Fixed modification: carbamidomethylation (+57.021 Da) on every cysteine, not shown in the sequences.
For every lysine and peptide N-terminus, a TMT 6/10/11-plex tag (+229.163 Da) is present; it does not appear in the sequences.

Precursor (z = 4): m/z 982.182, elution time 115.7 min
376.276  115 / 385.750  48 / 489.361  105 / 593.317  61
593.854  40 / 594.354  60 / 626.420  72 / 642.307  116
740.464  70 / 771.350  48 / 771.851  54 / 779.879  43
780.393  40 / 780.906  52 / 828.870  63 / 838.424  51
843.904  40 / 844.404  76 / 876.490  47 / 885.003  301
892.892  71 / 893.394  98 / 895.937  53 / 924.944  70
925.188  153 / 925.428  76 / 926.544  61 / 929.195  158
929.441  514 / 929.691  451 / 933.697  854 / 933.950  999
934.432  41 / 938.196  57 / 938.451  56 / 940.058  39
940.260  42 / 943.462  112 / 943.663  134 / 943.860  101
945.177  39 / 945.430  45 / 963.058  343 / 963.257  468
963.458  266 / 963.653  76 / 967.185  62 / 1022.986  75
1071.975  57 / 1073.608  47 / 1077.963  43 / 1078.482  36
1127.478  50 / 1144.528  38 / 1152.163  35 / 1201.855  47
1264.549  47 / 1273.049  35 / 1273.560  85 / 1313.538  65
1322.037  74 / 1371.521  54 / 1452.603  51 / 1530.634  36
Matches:
1) KNS[Phospho]GNEDEENEGQS[Phospho]DDEEDIFWNHLK, confident
PTMs: phosphorylation on S3 and phosphorylation on S14; Elemental formula: C151[13C]12H246N39[15N]3O66P2; Monoisotopic mass: 3924.6973 Da; Matched intensity: 20%; Cleavages seen: 11 of 25; Source protein: RNA-binding protein, putative (PF3D7_1454000, Q8IKT8); Taxon: Plasmodium falciparum; Neutral mass: 3924.699 Da; Residues the ladder does not order: K1-N5, E6-D7, N10-E11, G12-D19
Peaks accounted for:
376.276  y1
385.750  b3-H3PO4^2+
489.361  y2
593.317  b7-H3PO4^2+
593.854  y7^2+
626.420  y3
642.307  b7^2+
740.464  y4
771.350  b9^2+
771.851  b9^2+ isotope
843.904  b11-H3PO4^2+
844.404  b11-H3PO4^2+ isotope
892.892  b11^2+
893.394  b11^2+ isotope
926.544  y5
963.058  y21^3+
1073.608  y6
1127.478  y16-NH3^2+
1313.538  y19-NH3^2+

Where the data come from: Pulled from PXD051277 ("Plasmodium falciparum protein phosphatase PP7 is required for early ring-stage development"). In terms of species, the sample is from Plasmodium falciparum 3D7. Sample details: strain: 3D7 DiCre PP7-HA:loxP; material: schizonts (saponin-lysed parasite pellet); medium: RPMI 1640 with Albumax II in human erythrocytes; extract: SMOAC phosphopeptide enrichment, basic reversed-phase fractionation; tmt channels: vehicle (DMSO) vs rapamycin-induced PP7 disruption, 5 each; fraction: fraction 4. Peptides were generated by digestion with trypsin. The instrument in this experiment was Orbitrap Eclipse; ions were fragmented by CID.